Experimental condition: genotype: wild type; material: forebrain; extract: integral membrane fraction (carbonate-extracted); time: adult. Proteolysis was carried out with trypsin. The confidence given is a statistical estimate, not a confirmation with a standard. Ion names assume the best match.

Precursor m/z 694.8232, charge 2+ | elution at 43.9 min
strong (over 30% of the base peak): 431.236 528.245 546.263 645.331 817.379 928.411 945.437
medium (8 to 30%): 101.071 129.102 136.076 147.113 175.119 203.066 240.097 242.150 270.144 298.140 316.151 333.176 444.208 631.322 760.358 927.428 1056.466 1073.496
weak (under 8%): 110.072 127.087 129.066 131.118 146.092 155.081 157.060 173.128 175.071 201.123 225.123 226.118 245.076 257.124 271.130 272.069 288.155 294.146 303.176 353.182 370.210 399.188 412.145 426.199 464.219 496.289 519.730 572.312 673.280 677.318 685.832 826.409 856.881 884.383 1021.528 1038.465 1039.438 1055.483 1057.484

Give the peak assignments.
y1+ +R = 175.119 | y2+ +Q = 303.176 | y4+ +GA = 431.236 | y5+ +D = 546.263 | y6+ +V = 645.331 | y7+ +D = 760.358 | y8+ +G = 817.379 | y9+ +Q = 945.437 | y10+ +Q = 1073.496 | b2+ +N[Deamidated]S = 203.066 | b3+ +L = 316.151 | b4+ +Q = 444.208 | y9-H2O+ = 927.428 | y9-NH3+ = 928.411 | y9-H2O++ = 464.219 | y10-H2O+ = 1055.483 | y10-NH3+ = 1056.466 | b3-H2O+ = 298.140 | b4-H2O+ = 426.199 | a2+ = 175.071 | a3+ = 288.155 | internal GA = 129.066 | internal SL-CO = 173.128 | internal SL = 201.123 | internal LQ = 242.150 | internal QQ = 257.124 | internal LQQ = 370.210 | Q immonium = 101.071

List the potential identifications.
1. N[Deamidated]SLQQGDVDGAQR, very high, 99%

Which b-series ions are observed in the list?
b2, b3 and b4.

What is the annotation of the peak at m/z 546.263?
The peak at m/z 546.263 belongs to y5+, i.e. the last 5 residues (DGAQR), charge 1+.

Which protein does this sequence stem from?
Proline-rich transmembrane protein 2 (Prrt2, E9PUL5), residues 302 to 314.

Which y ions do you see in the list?
y1, y2, y4, y5, y6, y7, y8, y9 and y10.